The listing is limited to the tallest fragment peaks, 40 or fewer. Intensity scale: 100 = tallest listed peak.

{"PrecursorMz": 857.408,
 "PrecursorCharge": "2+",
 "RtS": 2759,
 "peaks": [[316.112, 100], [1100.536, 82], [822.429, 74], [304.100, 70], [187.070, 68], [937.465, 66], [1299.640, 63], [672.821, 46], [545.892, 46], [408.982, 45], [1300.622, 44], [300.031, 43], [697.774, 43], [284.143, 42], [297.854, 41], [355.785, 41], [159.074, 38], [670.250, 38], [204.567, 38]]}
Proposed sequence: GEEVAQYDGAYK[Acetyl]VSR
Match confidence: strong
Modifications: acetylation on K12
Chemical formula: C74H112N20O27
Monoisotopic mass: 1712.8006 Da
Share of listed intensity explained: 48%
Backbone bonds with an ion: 6 of 14
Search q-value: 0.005
Observed mass: 1712.801 Da
Order not fixed by the main ion series: G1-E2, A5-Q6, G9-R15
Explained peaks:
  159.074 a2
  187.070 b2
  316.112 b3
  822.429 y7
  937.465 y8
  1100.536 y9
  1299.640 y11

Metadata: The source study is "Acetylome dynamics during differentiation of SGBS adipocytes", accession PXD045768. Origin (species): Homo sapiens. Sample details: strain: SGBS; material: differentiating adipocytes (cells); treatment: adipogenic differentiation; extract: acetyl-lysine immunoaffinity enriched peptides. Protein cleavage by trypsin. The instrument used was Q Exactive HF.